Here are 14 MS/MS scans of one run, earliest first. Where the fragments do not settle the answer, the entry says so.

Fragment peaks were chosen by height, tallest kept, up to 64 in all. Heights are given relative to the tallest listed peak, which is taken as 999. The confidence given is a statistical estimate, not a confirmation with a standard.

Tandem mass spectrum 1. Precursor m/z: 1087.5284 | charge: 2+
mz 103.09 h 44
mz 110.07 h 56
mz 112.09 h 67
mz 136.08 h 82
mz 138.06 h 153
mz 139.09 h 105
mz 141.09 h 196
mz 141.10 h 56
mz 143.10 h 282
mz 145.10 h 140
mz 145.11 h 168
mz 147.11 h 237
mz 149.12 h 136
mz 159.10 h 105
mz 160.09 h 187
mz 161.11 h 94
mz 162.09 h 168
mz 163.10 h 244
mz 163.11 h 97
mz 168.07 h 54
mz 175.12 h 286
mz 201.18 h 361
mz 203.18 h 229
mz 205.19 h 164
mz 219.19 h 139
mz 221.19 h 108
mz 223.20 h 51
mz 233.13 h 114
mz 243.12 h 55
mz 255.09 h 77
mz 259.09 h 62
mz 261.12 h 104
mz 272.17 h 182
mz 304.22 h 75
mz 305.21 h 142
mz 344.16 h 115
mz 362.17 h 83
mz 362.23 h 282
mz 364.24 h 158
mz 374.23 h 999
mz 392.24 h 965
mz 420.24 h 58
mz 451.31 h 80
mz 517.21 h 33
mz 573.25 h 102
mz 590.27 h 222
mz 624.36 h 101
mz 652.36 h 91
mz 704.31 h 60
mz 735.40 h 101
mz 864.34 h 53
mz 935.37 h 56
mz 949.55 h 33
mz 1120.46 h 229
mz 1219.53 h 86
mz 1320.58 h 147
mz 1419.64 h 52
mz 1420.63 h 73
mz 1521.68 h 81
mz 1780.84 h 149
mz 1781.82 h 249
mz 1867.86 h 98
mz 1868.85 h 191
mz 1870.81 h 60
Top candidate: [+304.2054]-SPYTVTVGQAC[+57.0215]NPSAC[+57.0215]R at M+2 - secure, 99%
Share of listed intensity explained: 33% | Backbone bonds with an ion: 11 of 16 | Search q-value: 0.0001
Annotated peaks: R-NH3 immonium 112.09 | Y immonium 136.08 | y1 175.12 | int. PYT-H2O 344.16 | int. PYT 362.17 | a1 364.24 | b1 392.24 | y5-NH3 573.25 | y5 590.27 | a3 624.36 | b3 652.36 | y6 704.31 | b4-H2O 735.40 | y7 864.34 | y8 935.37 | y10 1120.46 | y11 1219.53 | y12 1320.58 | y13 1419.64 | y13 13C 1420.63 | y16 1780.84

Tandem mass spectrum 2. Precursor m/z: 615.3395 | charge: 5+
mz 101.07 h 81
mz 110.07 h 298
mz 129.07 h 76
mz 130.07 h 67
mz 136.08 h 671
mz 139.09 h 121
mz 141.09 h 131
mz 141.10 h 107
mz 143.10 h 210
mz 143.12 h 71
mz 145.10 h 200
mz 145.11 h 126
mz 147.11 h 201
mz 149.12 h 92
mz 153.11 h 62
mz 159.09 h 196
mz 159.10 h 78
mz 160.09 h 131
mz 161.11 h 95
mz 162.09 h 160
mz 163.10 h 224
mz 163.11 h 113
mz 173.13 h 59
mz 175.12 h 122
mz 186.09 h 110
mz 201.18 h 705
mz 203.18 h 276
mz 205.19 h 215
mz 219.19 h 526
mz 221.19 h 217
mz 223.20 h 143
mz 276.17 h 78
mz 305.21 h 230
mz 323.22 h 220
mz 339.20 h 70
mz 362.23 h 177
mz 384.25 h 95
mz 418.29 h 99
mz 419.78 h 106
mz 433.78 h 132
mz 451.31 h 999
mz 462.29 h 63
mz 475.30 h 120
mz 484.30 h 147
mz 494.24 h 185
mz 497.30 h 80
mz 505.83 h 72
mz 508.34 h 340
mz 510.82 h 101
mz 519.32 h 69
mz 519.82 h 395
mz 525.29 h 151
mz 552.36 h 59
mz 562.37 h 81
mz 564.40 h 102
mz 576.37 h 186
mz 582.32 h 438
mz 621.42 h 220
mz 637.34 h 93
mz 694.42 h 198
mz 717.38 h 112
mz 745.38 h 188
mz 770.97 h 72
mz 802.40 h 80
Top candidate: [+304.2054]-GYGYGQGAGTLSTDK[+304.2054]GESLGIK[+304.2054] at M+1 - probable, 90%
Share of listed intensity explained: 31% | Backbone bonds with an ion: 8 of 21 | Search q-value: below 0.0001
Annotated peaks: Q immonium 101.07 | Y immonium 136.08 | int. GAG 186.09 | cleaved tag 305.21 | b1 362.23 | y1 451.31 | a2 497.30 | b2 525.29 | y2 564.40 | b3 582.32 | y3 621.42 | a4 717.38 | b4 745.38 | b5 802.40

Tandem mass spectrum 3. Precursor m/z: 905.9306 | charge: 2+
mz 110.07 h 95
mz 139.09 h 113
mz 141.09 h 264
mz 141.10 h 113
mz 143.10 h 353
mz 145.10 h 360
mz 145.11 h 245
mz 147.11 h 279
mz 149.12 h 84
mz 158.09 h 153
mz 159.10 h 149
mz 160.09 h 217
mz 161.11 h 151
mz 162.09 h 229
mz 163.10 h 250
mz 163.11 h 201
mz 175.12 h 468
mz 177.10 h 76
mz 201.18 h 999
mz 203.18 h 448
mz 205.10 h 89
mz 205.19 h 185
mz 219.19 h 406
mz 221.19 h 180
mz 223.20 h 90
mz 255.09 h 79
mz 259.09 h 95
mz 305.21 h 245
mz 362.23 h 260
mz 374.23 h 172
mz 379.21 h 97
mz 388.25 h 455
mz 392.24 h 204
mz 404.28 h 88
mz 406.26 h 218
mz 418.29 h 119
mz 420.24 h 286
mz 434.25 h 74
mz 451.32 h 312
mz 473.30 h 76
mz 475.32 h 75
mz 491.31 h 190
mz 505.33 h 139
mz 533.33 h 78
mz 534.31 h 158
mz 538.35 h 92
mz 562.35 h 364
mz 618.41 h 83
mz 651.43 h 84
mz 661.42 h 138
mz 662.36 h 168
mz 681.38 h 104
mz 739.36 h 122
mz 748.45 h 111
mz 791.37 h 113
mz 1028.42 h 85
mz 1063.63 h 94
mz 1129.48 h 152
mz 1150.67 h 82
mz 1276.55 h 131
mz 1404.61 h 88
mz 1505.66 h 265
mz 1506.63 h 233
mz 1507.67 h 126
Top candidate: [+304.2054]-TQFTC[+57.0215]EC[+57.0215]SIGFR at M+1 - probable, 90%
Share of listed intensity explained: 16% | Backbone bonds with an ion: 7 of 11 | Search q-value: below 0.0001
Annotated peaks: y1-NH3 158.09 | y1 175.12 | cleaved tag 305.21 | y3 379.21 | b1 406.26 | b2 534.31 | b3 681.38 | y6 739.36 | y8 1028.42 | y9 1129.48 | y10 1276.55 | y11 1404.61

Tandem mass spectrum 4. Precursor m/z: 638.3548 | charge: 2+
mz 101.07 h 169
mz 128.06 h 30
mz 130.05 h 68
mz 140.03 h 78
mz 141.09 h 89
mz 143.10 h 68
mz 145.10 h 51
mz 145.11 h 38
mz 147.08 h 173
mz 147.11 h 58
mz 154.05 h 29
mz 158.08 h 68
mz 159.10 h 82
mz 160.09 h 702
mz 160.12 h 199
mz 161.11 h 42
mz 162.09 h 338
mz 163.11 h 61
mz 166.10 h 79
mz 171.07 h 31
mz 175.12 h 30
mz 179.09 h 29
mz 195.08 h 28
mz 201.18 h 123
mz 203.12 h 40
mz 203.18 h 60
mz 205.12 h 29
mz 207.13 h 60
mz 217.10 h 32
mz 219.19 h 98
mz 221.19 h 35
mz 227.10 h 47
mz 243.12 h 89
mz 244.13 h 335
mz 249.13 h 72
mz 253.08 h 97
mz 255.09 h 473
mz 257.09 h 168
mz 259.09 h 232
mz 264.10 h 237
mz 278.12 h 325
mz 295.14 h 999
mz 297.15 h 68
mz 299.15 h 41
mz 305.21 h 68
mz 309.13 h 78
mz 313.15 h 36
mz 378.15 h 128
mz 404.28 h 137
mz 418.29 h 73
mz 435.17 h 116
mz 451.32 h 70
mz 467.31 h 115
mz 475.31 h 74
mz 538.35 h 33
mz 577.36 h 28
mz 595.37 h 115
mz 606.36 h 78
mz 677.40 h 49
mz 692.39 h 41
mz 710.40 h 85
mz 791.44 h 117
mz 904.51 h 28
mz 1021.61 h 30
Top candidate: [+304.2054]-VAMANIQPQ - probable, 90%
Share of listed intensity explained: 17% | Backbone bonds with an ion: 8 of 8 | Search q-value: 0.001
Annotated peaks: Q immonium 101.07 | y1-NH3 130.05 | y1 147.08 | y2-NH3 227.10 | y2 244.13 | b1 404.28 | b2 475.31 | b3 606.36 | b4 677.40 | b5 791.44 | b6 904.51

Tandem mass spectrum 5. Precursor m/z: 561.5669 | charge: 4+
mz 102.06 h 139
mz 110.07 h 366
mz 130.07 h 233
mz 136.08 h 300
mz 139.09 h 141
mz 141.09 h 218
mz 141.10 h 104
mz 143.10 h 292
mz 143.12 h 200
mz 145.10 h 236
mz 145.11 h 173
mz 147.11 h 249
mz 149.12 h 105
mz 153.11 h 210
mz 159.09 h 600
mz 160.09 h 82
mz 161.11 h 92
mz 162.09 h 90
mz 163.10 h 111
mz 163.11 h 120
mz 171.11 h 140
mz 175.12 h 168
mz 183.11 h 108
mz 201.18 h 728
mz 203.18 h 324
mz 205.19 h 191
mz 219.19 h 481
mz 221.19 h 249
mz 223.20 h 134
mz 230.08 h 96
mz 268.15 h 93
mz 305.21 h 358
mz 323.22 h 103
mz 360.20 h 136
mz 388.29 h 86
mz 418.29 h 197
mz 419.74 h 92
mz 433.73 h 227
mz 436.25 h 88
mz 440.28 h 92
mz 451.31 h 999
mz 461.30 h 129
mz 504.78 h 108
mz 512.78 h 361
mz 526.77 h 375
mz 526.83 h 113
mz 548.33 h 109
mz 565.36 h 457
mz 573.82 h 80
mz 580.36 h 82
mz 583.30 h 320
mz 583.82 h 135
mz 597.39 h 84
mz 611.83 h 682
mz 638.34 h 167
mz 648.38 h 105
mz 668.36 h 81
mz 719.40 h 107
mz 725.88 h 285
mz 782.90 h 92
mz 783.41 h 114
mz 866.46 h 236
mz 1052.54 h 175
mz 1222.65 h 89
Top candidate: [+304.2054]-REEFWLGLDNLNK[+304.2054] at M+1 - secure, 99%
Share of listed intensity explained: 38% | Backbone bonds with an ion: 9 of 12 | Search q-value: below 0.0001
Annotated peaks: E immonium 102.06 | W immonium 159.09 | cleaved tag 305.21 | b3++ 360.20 | b4++ 433.73 | y1 451.31 | b5++ 526.77 | y2-NH3 548.33 | y2 565.36 | b7++ 611.83 | b8++ 668.36 | b3 719.40 | b9++ 725.88 | b10++ 782.90 | b4 866.46 | b5 1052.54 | b7 1222.65

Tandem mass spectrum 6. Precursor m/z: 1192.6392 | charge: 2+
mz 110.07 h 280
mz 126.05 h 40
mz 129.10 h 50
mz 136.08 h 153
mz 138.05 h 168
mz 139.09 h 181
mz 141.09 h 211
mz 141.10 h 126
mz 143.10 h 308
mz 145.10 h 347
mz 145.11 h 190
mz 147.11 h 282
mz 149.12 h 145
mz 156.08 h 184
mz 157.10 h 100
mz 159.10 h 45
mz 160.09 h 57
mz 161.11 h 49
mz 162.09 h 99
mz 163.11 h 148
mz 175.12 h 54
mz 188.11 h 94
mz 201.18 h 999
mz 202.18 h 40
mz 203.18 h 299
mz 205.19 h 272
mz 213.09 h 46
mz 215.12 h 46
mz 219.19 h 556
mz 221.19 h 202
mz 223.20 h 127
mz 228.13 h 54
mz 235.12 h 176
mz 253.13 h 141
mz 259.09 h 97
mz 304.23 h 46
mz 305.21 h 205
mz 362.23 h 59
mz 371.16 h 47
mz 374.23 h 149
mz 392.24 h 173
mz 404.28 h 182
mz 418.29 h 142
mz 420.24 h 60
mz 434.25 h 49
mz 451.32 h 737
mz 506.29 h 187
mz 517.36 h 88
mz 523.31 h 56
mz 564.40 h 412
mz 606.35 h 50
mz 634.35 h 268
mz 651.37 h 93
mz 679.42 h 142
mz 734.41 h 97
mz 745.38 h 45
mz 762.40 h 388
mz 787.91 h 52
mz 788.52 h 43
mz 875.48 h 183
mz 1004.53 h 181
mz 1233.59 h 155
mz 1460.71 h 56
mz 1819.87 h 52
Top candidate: [+304.2054]-SNQQLENDLNLMDIK[+304.2054] at M+1 - secure, 99%
Share of listed intensity explained: 31% | Backbone bonds with an ion: 11 of 14 | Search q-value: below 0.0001
Annotated peaks: cleaved tag 305.21 | b1 392.24 | y1 451.32 | b2 506.29 | y2 564.40 | a3 606.35 | b3 634.35 | y3 679.42 | a4 734.41 | b4-NH3 745.38 | b4 762.40 | b5 875.48 | b6 1004.53 | b8 1233.59 | b10 1460.71 | b13 1819.87

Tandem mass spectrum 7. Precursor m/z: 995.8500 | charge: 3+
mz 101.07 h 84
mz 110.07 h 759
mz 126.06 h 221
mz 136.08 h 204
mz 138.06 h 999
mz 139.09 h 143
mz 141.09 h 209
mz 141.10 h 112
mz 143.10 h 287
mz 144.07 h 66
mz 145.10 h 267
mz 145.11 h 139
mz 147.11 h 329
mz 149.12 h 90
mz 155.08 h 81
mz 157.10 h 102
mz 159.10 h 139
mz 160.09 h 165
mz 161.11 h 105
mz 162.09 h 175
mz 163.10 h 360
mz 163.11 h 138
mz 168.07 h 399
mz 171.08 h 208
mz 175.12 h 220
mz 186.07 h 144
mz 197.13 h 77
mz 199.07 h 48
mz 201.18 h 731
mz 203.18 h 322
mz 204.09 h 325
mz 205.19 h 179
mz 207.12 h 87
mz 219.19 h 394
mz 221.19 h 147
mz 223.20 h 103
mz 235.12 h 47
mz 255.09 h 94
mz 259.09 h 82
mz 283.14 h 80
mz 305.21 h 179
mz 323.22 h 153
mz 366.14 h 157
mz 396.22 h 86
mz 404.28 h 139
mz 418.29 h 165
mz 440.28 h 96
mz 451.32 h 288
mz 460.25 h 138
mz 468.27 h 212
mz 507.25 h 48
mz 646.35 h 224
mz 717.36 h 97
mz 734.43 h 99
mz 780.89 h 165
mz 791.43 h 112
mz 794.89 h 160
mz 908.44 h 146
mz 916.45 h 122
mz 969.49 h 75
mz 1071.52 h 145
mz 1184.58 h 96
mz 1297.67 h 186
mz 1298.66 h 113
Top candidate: [+304.2054]-YVSHFETEGPHVLLYFDSVPTSR at M+1 - probable, 90%
Share of listed intensity explained: 25% | Backbone bonds with an ion: 10 of 22 | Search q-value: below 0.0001
Annotated peaks: H immonium 110.07 | Y immonium 136.08 | y1 175.12 | cleaved tag 305.21 | b4++ 396.22 | a1 440.28 | y4 460.25 | b1 468.27 | y6 646.35 | b10-H2O++ 717.36 | b4 791.43 | b11++ 794.89 | y8 908.44 | y9 1071.52 | y10 1184.58 | y11 1297.67

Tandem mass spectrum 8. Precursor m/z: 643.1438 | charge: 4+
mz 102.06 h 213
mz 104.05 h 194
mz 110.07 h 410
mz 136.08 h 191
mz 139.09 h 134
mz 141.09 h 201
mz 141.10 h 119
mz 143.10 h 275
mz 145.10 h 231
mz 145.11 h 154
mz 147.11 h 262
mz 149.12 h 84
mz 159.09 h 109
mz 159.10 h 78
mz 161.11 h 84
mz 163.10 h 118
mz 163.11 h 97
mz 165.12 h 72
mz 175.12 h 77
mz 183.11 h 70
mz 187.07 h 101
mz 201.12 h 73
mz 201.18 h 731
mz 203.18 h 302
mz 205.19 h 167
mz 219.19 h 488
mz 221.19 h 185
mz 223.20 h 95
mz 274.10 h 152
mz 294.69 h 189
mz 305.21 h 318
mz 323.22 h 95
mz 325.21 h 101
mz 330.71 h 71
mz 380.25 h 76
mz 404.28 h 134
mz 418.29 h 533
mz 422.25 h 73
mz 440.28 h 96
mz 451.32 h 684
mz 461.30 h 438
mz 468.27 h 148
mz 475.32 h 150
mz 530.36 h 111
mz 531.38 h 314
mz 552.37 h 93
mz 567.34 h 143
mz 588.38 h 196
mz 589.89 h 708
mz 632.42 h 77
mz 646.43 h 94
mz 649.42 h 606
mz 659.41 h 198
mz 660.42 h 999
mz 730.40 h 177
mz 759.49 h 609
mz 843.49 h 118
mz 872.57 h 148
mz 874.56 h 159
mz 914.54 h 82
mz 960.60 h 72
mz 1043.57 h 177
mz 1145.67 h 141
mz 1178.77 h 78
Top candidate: [+304.2054]-LLEVLSGEMLPK[+304.2054]PTK[+304.2054] at M+2 - secure, 99%
Share of listed intensity explained: 44% | Backbone bonds with an ion: 11 of 14 | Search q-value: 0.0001
Annotated peaks: E immonium 102.06 | M immonium 104.05 | int. SGE 274.10 | cleaved tag 305.21 | y3++ 325.21 | b1 418.29 | y1 451.32 | b2 531.38 | y2 552.37 | y5++ 589.89 | a3 632.42 | y6++ 646.43 | y3 649.42 | b3 660.42 | b4 759.49 | b5 872.57 | b8 1145.67 | y5 1178.77

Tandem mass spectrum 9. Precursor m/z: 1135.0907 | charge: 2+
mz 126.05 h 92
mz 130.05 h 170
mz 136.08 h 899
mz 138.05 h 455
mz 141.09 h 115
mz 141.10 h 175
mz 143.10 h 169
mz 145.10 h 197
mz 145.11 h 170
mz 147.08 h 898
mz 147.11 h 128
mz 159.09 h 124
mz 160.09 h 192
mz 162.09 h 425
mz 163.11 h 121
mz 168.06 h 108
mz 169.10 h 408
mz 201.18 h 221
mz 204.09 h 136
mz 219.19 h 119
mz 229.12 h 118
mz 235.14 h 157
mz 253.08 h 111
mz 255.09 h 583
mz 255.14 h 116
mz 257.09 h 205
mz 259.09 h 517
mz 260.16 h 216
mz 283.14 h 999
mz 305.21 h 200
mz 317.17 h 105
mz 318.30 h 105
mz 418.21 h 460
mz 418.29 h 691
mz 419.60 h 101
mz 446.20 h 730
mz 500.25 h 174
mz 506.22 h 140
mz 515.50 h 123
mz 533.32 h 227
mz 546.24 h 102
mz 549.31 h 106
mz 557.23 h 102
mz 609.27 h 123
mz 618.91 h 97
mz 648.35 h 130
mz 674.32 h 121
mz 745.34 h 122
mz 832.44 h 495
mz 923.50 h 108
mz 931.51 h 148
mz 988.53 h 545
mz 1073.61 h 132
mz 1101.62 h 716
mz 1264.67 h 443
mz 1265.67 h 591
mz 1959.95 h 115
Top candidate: [+304.2054]-LDNGQVGLYPANYVEAIQ at M+1 - probable, 95%
Share of listed intensity explained: 51% | Backbone bonds with an ion: 9 of 17 | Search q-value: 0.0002
Annotated peaks: y1-NH3 130.05 | Y immonium 136.08 | y1 147.08 | y2 260.16 | int. PAN 283.14 | cleaved tag 305.21 | b1 418.29 | int. YPAN 446.20 | b2 533.32 | b5 832.44 | b6 931.51 | b7 988.53 | b8 1101.62 | b9 1264.67 | b9 13C 1265.67

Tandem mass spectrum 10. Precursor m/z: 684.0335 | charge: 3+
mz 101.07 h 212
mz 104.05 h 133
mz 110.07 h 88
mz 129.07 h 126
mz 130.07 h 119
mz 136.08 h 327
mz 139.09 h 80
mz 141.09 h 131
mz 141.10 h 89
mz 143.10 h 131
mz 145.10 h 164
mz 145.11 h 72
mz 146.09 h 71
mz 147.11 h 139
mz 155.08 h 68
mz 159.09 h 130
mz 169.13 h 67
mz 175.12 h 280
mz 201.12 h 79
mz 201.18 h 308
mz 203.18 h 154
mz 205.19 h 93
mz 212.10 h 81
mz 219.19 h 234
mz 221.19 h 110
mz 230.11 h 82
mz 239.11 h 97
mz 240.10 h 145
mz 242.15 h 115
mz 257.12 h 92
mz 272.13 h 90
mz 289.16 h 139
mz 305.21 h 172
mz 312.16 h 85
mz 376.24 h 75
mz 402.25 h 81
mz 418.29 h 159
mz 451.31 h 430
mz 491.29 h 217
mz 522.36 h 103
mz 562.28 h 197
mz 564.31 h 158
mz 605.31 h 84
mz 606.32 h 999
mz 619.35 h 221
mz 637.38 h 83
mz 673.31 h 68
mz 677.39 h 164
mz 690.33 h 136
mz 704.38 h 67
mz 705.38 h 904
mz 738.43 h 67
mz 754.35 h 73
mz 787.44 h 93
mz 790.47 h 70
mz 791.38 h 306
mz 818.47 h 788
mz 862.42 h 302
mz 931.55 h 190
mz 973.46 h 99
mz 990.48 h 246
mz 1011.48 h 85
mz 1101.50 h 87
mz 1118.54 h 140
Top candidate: [+304.2054]-WDVLIQQATQC[+57.0215]LNR at M+1 - secure, 99%
Share of listed intensity explained: 56% | Backbone bonds with an ion: 13 of 13 | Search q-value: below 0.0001
Annotated peaks: Q immonium 101.07 | W immonium 159.09 | y1 175.12 | int. TQ-H2O 212.10 | int. TQ 230.11 | int. IQ 242.15 | int. QQ 257.12 | y2-NH3 272.13 | y2 289.16 | y3 402.25 | b1 491.29 | y4 562.28 | b2 606.32 | y5-NH3 673.31 | a3 677.39 | y5 690.33 | b3 705.38 | a4 790.47 | y6 791.38 | b4 818.47 | y7 862.42 | b5 931.55 | y8-NH3 973.46 | y8 990.48 | y9-NH3 1101.50 | y9 1118.54

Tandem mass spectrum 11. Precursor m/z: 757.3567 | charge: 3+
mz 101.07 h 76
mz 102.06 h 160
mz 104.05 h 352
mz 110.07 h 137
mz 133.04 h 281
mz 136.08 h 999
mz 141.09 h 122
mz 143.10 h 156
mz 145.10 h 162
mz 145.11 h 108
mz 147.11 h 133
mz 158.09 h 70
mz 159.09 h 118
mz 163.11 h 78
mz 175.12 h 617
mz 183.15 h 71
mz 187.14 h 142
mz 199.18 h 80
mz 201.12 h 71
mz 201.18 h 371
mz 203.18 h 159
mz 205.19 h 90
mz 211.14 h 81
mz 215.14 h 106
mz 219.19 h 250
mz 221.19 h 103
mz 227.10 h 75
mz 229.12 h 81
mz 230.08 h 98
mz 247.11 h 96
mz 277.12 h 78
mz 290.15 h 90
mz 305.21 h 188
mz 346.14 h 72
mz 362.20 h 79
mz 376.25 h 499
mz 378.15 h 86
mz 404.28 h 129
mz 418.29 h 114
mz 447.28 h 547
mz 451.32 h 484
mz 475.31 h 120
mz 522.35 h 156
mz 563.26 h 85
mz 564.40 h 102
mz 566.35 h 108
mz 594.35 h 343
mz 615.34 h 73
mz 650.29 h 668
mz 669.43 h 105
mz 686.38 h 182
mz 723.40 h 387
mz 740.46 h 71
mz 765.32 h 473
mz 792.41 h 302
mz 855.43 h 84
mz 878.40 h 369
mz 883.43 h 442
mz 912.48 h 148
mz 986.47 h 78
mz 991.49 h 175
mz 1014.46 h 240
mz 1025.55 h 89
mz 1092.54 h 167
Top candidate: [+304.2054]-AAFEC[+57.0215]MYTLLDSC[+57.0215]LDR at M+1 - secure, 99%
Share of listed intensity explained: 60% | Backbone bonds with an ion: 14 of 15 | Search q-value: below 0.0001
Annotated peaks: E immonium 102.06 | M immonium 104.05 | C(cam) immonium 133.04 | Y immonium 136.08 | y1-NH3 158.09 | y1 175.12 | int. TL-CO 187.14 | int. LD-CO 201.12 | int. TL 215.14 | int. LD 229.12 | int. FE 277.12 | y2 290.15 | b1 376.25 | b2 447.28 | y4 563.26 | a3 566.35 | b3 594.35 | y5 650.29 | b4 723.40 | y6 765.32 | a5 855.43 | y7 878.40 | b5 883.43 | y8 991.49 | b6 1014.46 | y9 1092.54

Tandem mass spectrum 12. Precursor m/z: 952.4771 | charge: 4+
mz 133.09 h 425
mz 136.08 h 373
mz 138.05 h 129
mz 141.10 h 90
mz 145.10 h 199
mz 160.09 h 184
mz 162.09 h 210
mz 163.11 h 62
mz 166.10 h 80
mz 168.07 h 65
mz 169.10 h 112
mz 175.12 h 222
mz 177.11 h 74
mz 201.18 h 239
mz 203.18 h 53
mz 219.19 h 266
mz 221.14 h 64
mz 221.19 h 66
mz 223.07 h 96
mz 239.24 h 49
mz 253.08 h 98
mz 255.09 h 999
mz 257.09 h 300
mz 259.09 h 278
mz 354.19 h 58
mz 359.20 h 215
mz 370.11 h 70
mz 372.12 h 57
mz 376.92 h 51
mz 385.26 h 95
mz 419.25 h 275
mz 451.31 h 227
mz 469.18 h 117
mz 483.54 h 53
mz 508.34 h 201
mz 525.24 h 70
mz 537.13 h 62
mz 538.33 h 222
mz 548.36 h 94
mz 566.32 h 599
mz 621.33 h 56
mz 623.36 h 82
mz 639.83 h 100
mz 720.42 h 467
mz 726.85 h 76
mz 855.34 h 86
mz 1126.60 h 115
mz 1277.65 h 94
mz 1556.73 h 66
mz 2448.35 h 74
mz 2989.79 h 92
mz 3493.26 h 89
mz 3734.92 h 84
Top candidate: [+304.2054]-NFPPSQDASGDLYTTSSQLTLPATQC[+57.0215]PDGK[+304.2054] at M+2 - uncertain, 60%
Annotated peaks: Y immonium 136.08 | b1 419.25 | y1 451.31 | y2 508.34 | a2 538.33 | b2 566.32 | y3 623.36 | y4 720.42 | y9 1277.65

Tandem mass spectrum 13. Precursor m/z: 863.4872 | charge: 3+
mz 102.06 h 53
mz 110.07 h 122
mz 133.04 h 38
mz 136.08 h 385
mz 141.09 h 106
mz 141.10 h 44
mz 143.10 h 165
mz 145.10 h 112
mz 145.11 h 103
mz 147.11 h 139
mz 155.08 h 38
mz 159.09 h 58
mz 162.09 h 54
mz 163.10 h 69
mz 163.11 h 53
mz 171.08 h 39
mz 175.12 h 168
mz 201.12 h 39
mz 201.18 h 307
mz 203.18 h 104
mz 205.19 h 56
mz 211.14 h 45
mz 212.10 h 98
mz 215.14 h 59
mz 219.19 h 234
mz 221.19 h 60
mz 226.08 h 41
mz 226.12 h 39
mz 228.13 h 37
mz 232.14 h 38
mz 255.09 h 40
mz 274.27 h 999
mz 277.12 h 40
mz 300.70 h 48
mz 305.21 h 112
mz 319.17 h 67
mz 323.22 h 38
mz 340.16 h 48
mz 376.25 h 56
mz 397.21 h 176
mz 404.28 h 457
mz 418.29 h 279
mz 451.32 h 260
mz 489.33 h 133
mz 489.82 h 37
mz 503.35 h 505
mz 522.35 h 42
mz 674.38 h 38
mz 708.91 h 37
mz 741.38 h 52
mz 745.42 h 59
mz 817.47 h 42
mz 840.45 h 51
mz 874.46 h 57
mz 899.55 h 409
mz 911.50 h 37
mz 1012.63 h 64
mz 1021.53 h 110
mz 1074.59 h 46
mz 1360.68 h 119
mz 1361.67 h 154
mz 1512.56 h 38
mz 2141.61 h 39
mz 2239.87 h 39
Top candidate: [+304.2054]-VVPLADIITPNQFEAELLSGR at M+2 - probable, 95%
Share of listed intensity explained: 33% | Backbone bonds with an ion: 12 of 20 | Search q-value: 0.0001
Annotated peaks: E immonium 102.06 | y1 175.12 | y2 232.14 | cleaved tag 305.21 | y3 319.17 | int. PNQ 340.16 | int. PLAD 397.21 | b1 404.28 | b2 503.35 | y6 674.38 | y7 745.42 | y8 874.46 | b6 899.55 | b7 1012.63 | y9 1021.53 | y12 1360.68

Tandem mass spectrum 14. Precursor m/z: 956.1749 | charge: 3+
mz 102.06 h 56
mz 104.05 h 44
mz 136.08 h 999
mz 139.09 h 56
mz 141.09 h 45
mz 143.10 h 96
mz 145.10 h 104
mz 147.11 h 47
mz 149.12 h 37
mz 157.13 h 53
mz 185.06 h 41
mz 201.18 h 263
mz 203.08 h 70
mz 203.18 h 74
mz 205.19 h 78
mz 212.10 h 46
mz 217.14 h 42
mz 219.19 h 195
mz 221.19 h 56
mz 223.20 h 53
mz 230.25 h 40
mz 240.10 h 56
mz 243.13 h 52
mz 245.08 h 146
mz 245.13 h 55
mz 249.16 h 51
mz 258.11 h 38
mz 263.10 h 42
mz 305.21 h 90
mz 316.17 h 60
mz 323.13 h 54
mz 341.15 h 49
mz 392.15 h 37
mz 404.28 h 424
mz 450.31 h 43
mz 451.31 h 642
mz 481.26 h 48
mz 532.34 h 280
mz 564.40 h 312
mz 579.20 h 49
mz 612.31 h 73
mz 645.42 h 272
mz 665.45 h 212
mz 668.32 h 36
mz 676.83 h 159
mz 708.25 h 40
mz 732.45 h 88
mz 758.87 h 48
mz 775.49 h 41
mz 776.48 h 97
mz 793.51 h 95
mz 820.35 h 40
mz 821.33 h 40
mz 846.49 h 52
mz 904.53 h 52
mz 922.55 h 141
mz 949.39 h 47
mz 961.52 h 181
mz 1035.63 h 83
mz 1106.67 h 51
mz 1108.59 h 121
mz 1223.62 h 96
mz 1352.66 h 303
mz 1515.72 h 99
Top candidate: [+304.2054]-VQLSNDFDEYIMAIEQTIK[+304.2054] at M+1 - secure, 99%
Share of listed intensity explained: 71% | Backbone bonds with an ion: 17 of 18 | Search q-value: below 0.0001
Annotated peaks: E immonium 102.06 | M immonium 104.05 | Y immonium 136.08 | int. MA 203.08 | int. IM-CO 217.14 | int. EQ-H2O 240.10 | int. IE 243.13 | int. DE 245.08 | int. IM 245.13 | int. EQ 258.11 | int. DF 263.10 | int. IMA 316.17 | int. FDE 392.15 | b1 404.28 | y1 451.31 | b2 532.34 | y2 564.40 | b3 645.42 | y3 665.45 | b4 732.45 | y4-H2O 775.49 | y4-NH3 776.48 | y4 793.51 | b5 846.49 | y5-H2O 904.53 | y5 922.55 | b6 961.52 | y6 1035.63 | y7 1106.67 | b7 1108.59 | b8 1223.62 | b9 1352.66 | b10 1515.72

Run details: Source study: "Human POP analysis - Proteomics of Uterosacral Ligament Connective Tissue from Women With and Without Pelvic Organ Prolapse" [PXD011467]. organism=Homo sapiens. Recorded for this sample: material: uterosacral ligament connective tissue. The peptides result from digestion with trypsin. Mass spectrometer used: Q Exactive.